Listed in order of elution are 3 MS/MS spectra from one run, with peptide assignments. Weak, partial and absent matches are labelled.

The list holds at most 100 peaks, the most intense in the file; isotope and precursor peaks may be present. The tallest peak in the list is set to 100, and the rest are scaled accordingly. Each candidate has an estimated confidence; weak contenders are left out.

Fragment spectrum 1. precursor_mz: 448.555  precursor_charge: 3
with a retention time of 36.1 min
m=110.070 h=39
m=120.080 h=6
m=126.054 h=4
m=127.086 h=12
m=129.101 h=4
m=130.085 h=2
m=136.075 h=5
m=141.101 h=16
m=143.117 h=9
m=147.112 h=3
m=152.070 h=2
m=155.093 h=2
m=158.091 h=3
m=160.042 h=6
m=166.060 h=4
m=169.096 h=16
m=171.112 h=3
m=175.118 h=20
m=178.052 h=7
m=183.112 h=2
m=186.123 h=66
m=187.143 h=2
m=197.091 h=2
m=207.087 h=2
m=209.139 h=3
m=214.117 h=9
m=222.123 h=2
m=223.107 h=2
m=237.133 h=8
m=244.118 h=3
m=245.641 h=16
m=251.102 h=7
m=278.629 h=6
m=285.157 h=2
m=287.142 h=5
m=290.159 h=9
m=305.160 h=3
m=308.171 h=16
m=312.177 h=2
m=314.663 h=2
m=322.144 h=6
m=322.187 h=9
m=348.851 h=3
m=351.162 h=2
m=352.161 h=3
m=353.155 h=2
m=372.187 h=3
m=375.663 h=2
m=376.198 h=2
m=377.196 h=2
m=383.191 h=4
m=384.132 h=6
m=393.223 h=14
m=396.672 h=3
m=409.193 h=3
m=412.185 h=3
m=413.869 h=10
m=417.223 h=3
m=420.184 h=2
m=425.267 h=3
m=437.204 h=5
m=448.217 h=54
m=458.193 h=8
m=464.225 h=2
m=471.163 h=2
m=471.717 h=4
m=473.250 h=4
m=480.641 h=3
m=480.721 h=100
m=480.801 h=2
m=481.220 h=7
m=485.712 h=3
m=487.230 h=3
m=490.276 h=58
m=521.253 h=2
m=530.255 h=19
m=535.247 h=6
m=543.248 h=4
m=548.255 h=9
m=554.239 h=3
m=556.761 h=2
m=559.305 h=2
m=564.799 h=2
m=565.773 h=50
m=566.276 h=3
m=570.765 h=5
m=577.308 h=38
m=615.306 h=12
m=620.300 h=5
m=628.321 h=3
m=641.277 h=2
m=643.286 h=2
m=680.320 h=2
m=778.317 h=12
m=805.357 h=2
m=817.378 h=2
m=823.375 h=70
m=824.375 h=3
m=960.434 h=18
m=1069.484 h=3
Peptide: no reliable match

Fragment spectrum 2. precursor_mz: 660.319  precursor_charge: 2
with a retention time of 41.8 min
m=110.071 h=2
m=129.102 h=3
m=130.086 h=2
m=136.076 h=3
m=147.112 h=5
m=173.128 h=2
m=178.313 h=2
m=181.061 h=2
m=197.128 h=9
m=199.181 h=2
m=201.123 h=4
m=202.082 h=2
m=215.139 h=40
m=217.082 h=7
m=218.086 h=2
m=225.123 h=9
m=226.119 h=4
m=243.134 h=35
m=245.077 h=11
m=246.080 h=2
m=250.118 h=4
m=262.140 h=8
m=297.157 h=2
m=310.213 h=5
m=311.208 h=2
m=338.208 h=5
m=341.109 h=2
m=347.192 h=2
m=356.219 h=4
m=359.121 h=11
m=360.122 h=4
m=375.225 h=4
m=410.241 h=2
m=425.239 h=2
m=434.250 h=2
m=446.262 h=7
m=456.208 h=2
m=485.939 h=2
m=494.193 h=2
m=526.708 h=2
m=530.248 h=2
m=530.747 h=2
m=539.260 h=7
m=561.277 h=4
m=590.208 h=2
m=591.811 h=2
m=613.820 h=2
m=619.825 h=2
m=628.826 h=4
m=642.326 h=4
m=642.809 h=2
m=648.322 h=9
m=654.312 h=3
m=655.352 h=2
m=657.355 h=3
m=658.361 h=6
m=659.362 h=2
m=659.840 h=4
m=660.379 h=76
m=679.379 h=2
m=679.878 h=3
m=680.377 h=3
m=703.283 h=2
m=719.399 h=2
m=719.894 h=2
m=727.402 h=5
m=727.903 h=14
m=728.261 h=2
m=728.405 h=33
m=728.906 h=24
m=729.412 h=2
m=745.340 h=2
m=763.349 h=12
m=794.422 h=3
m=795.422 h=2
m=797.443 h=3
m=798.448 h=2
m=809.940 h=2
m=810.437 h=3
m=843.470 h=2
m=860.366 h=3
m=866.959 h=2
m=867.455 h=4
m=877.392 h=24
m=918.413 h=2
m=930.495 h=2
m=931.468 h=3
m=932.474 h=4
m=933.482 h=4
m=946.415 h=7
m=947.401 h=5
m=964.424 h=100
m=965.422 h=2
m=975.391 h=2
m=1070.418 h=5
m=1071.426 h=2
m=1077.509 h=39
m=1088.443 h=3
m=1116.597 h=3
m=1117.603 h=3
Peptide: no confident match

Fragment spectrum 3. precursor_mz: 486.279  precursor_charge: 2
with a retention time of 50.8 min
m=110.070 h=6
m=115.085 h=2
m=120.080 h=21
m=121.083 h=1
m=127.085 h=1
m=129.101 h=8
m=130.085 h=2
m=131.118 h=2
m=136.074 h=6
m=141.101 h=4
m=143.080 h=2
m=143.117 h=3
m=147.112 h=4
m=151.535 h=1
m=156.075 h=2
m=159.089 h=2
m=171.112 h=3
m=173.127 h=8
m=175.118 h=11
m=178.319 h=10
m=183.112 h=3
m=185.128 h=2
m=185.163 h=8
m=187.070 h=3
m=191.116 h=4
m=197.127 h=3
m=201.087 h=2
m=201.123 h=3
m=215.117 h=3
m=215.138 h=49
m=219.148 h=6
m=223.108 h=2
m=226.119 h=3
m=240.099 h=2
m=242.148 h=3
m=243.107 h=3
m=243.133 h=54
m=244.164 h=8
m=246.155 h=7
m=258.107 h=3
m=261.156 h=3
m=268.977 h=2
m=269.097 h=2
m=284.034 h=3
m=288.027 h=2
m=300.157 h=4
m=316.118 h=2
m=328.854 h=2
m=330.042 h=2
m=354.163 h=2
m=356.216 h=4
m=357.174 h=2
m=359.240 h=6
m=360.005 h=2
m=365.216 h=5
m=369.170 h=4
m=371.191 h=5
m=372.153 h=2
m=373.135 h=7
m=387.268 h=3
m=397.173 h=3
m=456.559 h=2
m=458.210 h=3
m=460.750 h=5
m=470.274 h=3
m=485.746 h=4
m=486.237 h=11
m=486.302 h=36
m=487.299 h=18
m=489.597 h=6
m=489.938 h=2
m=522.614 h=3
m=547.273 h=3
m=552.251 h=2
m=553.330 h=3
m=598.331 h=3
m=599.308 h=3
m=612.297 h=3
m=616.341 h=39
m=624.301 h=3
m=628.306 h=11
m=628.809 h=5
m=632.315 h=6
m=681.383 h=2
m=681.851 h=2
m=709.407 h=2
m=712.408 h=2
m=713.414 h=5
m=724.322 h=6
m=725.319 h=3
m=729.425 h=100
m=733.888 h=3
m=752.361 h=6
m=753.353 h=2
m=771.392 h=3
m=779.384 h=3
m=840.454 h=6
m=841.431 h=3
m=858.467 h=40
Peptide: IEIEQLAR
Confidence: moderate
Alternative assignments: IEIEQAIR, very weak
The evidence is split between these peptides.
Identified fragments for the first candidate:
- y1, 175.12
- int LA, 185.13
- a2, 215.14
- int EQ-H2O, 240.10
- int QL, 242.15
- b2, 243.13
- y2, 246.16
- int EQ, 258.11
- y5-NH3++, 300.16
- b3, 356.22
- y3, 359.24
- y6++, 365.22
- int IEQ, 371.19
- y4-NH3, 470.27
- y5-H2O, 598.33
- y5, 616.34
- y6, 729.43
- y7-H2O, 840.45
- y7, 858.47

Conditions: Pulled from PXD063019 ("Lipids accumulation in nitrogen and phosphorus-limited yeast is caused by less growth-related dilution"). Species listed for the study: Yarrowia lipolytica and Rhodotorula toruloides. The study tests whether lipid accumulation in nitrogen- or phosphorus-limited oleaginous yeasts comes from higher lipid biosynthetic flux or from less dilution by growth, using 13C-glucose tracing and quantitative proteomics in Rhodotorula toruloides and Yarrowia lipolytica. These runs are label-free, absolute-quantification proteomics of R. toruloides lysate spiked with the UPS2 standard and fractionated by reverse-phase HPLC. Recorded for this sample: strain: IFO0880; material: cells; method: label-free data-dependent acquisition, Orbitrap Fusion Lumos. The peptides come from proteins digested with trypsin. MS/MS fragmentation: HCD.